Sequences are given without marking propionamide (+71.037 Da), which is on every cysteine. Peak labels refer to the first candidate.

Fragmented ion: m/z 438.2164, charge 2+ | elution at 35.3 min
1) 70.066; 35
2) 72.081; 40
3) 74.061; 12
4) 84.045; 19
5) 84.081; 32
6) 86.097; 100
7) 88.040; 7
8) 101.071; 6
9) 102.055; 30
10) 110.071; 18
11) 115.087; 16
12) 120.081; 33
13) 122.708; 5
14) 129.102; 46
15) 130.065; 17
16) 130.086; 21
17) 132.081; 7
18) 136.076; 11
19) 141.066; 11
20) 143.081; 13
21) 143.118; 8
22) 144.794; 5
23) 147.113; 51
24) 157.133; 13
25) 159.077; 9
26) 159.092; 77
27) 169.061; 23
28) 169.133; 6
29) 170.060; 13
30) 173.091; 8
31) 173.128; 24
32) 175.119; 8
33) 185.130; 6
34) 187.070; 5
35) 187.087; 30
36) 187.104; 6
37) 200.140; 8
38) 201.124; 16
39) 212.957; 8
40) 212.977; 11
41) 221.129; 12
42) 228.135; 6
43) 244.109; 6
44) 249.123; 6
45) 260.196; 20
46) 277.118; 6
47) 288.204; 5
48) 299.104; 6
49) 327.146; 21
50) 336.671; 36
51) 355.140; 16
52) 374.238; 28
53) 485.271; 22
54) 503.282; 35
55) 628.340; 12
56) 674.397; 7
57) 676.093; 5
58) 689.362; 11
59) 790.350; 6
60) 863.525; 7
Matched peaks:
ion	m/z
imm. L/I	86.097
imm. W	159.092
y1	147.113
y1-H2O	129.102
y5-NH3(2+)	336.671
y4	503.282
imm. K-NH3	84.081
a1	102.055
y3	374.238
b2-H2O	169.061
y4-H2O	485.271
y1-NH3	130.086
y2	260.196
imm. E-H2O	84.045
b3-H2O	355.140
y5	689.362
a2	159.077
internal NL-CO	200.140
internal GW	244.109
internal NL	228.135
b2	187.070
Assignment: EGWENLK
Assignment confidence: 0.99
Mods: none; Calculated mass: 874.4185 Da; Precursor mass error: -0.3 ppm; Backbone bonds with an ion: 5 of 6; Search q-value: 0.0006; Protein: medium-chain acyl-CoA ligase (ACSM3, F1MES1); Measured neutral mass: 874.418 Da; Residues the ladder does not order: E1-G2

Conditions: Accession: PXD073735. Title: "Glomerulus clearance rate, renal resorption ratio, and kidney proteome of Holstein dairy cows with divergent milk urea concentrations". The sample originates from Bos taurus. The sample: strain: German Holstein; material: kidney cortex and medulla; medium: total mixed ration, 15% crude protein. For digestion, trypsin was used. Instrument used: Q Exactive HF.